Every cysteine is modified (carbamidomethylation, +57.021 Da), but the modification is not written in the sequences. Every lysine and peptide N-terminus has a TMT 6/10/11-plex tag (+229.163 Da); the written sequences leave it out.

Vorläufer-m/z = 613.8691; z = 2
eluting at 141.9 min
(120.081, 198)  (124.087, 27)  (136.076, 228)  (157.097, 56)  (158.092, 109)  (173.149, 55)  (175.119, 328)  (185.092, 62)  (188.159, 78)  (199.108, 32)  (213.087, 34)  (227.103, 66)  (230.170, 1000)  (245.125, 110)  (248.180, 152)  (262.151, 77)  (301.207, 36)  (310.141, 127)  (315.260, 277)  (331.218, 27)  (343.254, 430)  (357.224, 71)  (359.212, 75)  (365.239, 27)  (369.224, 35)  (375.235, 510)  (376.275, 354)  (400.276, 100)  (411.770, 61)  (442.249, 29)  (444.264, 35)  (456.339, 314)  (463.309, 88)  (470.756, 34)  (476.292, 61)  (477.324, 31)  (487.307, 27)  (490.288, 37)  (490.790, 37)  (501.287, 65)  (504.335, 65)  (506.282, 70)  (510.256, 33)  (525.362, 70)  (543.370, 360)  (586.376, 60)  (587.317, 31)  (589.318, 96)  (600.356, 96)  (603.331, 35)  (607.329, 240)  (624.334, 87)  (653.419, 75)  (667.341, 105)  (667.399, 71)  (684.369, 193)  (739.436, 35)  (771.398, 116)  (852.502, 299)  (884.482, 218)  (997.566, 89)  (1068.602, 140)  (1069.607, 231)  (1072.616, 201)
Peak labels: y1+ +R = 175.12, y2+ +S = 262.15, y3+ +I = 375.24, y5+ +PD = 587.32, y6+ +P = 684.37, y7+ +S = 771.40, y8+ +L = 884.48, b1+ +I = 343.25, b2+ +L = 456.34, b3+ +S = 543.37, b6+ +PPD = 852.50, y1-NH3+ = 158.09, y2-NH3+ = 245.13, y3-H2O+ = 357.22, y6-NH3+ = 667.34, b3-H2O+ = 525.36, a1+ = 315.26, int. SP-CO = 157.10, int. SP = 185.09, int. PD = 213.09, int. PPD = 310.14, int. PPDIS = 510.26, whole tag = 230.17
Interpretation: ILSPPDISR
Chance of being right: 0.99
PTMs: only the fixed ones | Error: +0.3 ppm | Bond coverage: 7 of 8 | From protein: E3 ubiquitin-protein ligase RNF213 (RNF213, Q63HN8) | Location: 4409-4417 | Residues whose order the peaks leave open: P5-D6

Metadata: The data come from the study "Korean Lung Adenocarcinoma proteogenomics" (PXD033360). Species of origin: Homo sapiens. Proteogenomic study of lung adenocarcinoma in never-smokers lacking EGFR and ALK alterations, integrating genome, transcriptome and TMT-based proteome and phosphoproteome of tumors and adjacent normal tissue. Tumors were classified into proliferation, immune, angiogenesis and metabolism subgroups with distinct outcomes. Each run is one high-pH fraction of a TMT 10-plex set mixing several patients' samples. Sample details: material: lung tissue; clinical group: never-smoker lung adenocarcinoma without EGFR or ALK alteration; extract: tryptic peptides, high-pH reversed-phase fraction, global proteome; fraction: 11. Digestion: trypsin. Measured on Q Exactive (HCD).